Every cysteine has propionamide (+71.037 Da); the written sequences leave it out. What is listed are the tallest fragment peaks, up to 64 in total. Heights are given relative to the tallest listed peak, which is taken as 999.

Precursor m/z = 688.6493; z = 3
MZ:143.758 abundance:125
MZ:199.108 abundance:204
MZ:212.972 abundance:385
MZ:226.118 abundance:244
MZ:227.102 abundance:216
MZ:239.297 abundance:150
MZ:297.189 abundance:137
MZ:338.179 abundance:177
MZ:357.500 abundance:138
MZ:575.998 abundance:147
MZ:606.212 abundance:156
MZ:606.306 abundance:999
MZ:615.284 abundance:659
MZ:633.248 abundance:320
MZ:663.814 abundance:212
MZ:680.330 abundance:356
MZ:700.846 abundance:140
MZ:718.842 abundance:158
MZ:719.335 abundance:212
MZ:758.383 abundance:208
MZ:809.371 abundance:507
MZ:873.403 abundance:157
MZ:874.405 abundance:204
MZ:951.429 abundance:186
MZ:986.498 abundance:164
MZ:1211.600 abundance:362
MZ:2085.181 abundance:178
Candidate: YGPEYQDPQIDKEYYR (90%)
Modified residues: none
Calculated mass: 2062.9272 Da
Intensity explained: 68%
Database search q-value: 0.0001
Protein match: Small ribosomal subunit protein uS7m (MRPS7, Q3T040)
Location: 37-52
Species: Bos taurus
Precursor neutral mass: 2062.926 Da
Fragment ions: y2 = 338.179; y5 = 758.383; y6 = 873.403; y7 = 986.498; y9 = 1211.600; y9²⁺ = 606.306; y10²⁺ = 663.814; y12²⁺ = 809.371; y14³⁺ = 615.284; y11-H2O²⁺ = 718.842; y11-NH3²⁺ = 719.335; internal-PE-CO = 199.108; internal-PQ = 226.118; internal-PE = 227.102; internal-PEYQD = 633.248

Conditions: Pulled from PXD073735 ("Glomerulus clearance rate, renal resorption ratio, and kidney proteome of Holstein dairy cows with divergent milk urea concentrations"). The biological source of the sample is Bos taurus. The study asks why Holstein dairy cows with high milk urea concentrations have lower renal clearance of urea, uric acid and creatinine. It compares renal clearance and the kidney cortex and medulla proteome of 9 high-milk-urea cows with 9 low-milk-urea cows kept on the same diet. The sample: strain: German Holstein; material: kidney cortex and medulla; medium: total mixed ration, 15% crude protein. Digestion protease: trypsin. Instrument | Q Exactive HF.